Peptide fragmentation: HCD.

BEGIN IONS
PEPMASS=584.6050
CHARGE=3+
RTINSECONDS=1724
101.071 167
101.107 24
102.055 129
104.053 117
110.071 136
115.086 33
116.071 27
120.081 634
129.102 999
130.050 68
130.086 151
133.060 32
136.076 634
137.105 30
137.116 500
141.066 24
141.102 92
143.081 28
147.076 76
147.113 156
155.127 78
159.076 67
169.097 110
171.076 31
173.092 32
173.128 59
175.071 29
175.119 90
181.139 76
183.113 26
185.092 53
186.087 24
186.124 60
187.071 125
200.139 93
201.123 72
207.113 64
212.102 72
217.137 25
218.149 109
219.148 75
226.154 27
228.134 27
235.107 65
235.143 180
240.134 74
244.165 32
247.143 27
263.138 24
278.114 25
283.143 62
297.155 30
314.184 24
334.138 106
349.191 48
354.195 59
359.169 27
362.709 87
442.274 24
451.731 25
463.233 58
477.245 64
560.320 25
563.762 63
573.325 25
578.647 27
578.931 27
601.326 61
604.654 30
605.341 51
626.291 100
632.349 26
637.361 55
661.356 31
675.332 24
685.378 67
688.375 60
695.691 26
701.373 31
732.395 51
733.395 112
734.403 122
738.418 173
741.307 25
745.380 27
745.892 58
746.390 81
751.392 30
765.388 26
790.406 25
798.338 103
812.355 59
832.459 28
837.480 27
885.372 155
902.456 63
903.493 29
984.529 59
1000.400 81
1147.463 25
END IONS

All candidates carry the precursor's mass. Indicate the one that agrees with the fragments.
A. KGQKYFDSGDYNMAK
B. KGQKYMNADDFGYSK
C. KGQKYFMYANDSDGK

Option: A; peptide: KGQKYFDSGDYNMAK. The counts of b and y ions that match are 15 for A, 7 for B and 8 for C.

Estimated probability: 99%
Marked peaks: 147.113 = y1, 218.149 = y2, 349.191 = y3, 463.233 = y4, 626.291 = y5, 798.338 = y7, 885.372 = y8, 1000.400 = y9, 1147.463 = y10, 812.355 = y14^2+, 186.124 = b2, 314.184 = b3, 442.274 = b4, 605.341 = b5, 563.762 = b10^2+, 129.102 = y1-H2O, 130.086 = y1-NH3, 200.139 = y2-H2O, 201.123 = y2-NH3, 169.097 = b2-NH3, 297.155 = b3-NH3, 734.403 = b6-H2O, 101.107 = a1, 578.931 = precursor-NH3^3+, 477.245 = int GQKY, 101.071 = immonium Q, 104.053 = immonium M, 120.081 = immonium F, 136.076 = immonium Y